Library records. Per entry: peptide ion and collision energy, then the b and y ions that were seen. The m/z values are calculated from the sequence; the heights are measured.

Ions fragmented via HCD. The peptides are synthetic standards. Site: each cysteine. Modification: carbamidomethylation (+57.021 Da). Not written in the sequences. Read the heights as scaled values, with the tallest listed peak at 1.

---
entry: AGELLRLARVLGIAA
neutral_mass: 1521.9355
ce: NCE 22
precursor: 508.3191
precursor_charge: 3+
mz_array: [129.066,161.092,258.108,320.692,576.882,596.880,625.391,633.424,681.933,697.946,717.451,726.456]
intensity_array: [0.008,0.183,0.004,0.005,0.016,0.024,0.173,0.018,1.000,0.028,0.782,0.040]
label: ["b2","y2","b3","b6²⁺","y11²⁺","b11²⁺","b12²⁺","y12²⁺","b13²⁺","y13²⁺","b14²⁺","y14²⁺"]

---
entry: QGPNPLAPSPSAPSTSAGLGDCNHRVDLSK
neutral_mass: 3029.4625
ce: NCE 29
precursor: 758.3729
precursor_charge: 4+
mz_array: [147.113,347.229,397.183,462.256,494.236,564.783,607.320,638.643,650.807,662.322,678.357,707.349,723.683,735.860,752.694,771.378,785.045,814.894,862.442,865.418,908.934,957.460,992.979,1036.495,1046.526,1085.021,1117.564,1128.537,1128.558,1177.064]
intensity_array: [0.027,0.054,0.078,0.029,0.033,0.039,0.132,0.334,0.038,0.128,0.428,0.048,0.362,0.197,0.178,0.127,0.093,0.143,0.177,0.159,0.194,1.000,0.080,0.119,0.042,0.214,0.101,0.093,0.093,0.079]
label: ["y1","y3","b4","y4","b5","y9²⁺","b6","y18³⁺","y11²⁺","y19³⁺","b7","y12²⁺","y21³⁺","y13²⁺","y22³⁺","y14²⁺","y23³⁺","y15²⁺","b9","y16²⁺","y17²⁺","y18²⁺","y19²⁺","y20²⁺","b11","y21²⁺","b12","y22²⁺","y9","y23²⁺"]

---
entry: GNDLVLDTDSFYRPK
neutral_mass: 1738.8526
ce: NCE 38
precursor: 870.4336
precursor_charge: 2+
mz_array: [147.113,172.072,244.166,287.099,400.183,400.267,499.251,563.330,621.312,710.398,797.430,912.457,1013.505,1128.532,1241.616,1340.684,1453.769]
intensity_array: [0.028,0.231,0.093,1.000,0.156,0.050,0.035,0.054,0.008,0.051,0.380,0.071,0.284,0.248,0.385,0.137,0.016]
label: ["y1","b2","y2","b3","b4","y3","b5","y4","y10²⁺","y5","y6","y7","y8","y9","y10","y11","y12"]

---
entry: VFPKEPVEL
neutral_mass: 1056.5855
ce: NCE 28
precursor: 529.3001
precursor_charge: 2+
mz_array: [132.102,247.144,261.145,349.697,360.213,406.232,457.266,463.753,472.292,479.766,586.308,601.334,698.387,714.403,797.456,811.456,926.498,958.524]
intensity_array: [0.127,0.248,0.051,0.010,0.004,0.390,0.186,0.004,0.006,0.023,0.039,0.034,0.048,0.033,0.066,1.000,0.058,0.017]
label: ["y1","b2","y2","b6²⁺","y3","y7²⁺","y4","b8²⁺","b4","y8²⁺","y5","b5","b6","y6","b7","y7","b8","y8"]

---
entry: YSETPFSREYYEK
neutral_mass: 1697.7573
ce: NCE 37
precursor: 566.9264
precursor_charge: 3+
mz_array: [147.113,251.103,276.155,439.219,487.733,561.267,602.282,609.793,660.317,724.838,768.354,968.447,974.458,1097.490,1121.526,1218.579,1260.553,1319.627]
intensity_array: [0.883,0.326,0.392,0.234,0.040,0.077,0.170,1.000,0.353,0.089,0.305,0.041,0.214,0.102,0.322,0.903,0.082,0.107]
label: ["y1","b2","y2","y3","y7²⁺","y8²⁺","y4","y9²⁺","y10²⁺","y11²⁺","y12²⁺","b8","y7","b9","y8","y9","b10","y10"]

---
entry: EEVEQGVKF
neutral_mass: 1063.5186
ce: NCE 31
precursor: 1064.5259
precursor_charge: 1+
mz_array: [259.092,294.181,358.161,450.271,487.203,578.330,672.284,707.372,771.352,806.441]
intensity_array: [0.613,0.807,0.369,0.437,0.358,0.491,1.000,0.289,0.409,0.289]
label: ["b2","y2","b3","y4","b4","y5","b6","y6","b7","y7"]

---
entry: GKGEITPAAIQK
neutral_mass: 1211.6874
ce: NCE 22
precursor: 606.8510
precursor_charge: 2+
mz_array: [147.113,186.124,243.145,275.171,372.188,388.255,413.227,459.293,469.769,485.272,530.330,533.798,578.340,586.320,627.382,728.430,754.409,825.446,841.514,938.531,970.557,1027.578,1066.589]
intensity_array: [0.166,0.871,0.066,0.210,0.370,0.085,0.031,0.045,0.042,0.467,0.018,0.053,0.103,0.475,0.771,0.786,0.045,0.114,0.468,0.241,0.142,1.000,0.157]
label: ["y1","b2","b3","y2","b4","y3","b9²⁺","y4","b10²⁺","b5","y5","b11²⁺","y11²⁺","b6","y6","y7","b8","b9","y8","b10","y9","y10","b11"]